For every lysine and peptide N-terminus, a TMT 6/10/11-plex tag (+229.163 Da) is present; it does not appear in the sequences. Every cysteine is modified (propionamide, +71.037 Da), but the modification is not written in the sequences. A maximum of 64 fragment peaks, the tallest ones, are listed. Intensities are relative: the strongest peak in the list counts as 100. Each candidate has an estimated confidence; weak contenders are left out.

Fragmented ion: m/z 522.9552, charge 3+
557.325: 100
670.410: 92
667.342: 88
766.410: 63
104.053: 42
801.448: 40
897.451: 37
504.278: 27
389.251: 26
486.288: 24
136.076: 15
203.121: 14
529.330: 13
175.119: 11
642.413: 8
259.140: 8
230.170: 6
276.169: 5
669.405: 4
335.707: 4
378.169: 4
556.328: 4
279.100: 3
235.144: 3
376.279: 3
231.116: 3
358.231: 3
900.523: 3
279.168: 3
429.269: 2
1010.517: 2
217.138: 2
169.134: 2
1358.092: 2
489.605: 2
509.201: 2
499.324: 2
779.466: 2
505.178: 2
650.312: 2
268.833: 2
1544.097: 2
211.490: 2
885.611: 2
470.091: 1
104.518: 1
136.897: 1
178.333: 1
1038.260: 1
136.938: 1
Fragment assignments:
104.053  M immonium
136.076  Y immonium
175.119  y1
203.121  int MV-CO
230.170  intact tag
231.116  int MV
259.140  y2-NH3
276.169  y2
279.100  int YD
358.231  b2
378.169  int VYD
389.251  y3
429.269  b3
486.288  b4
504.278  y4
529.330  a5
557.325  b5
642.413  a6
650.312  y5-NH3
667.342  y5
670.410  b6
766.410  y6
801.448  b7
897.451  y7
900.523  b8
ID: GAAGALMVYDITR
Posterior probability: 0.99
PTMs: only the fixed ones; Monoisotopic mass: 1565.8439 Da; Error: -0.1 ppm; Intensity explained: 93%; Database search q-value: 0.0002; Protein match: Ras-related protein Rab-14 (Rab14, Q91V41); Neutral mass: 1565.844 Da; Residues the ladder does not order: G1-A2

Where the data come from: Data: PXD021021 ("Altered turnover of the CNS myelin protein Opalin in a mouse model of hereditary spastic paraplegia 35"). Sample species: Mus musculus. Conditions of this sample: material: brain myelin; mixed conditions: wild type and FA2H knockout at 6, 13 and 17 months. Proteolytic enzyme: trypsin. The data come from LTQ Orbitrap Velos. Fragment m/z values are singly charged equivalents where a charge could be assigned, and as recorded otherwise.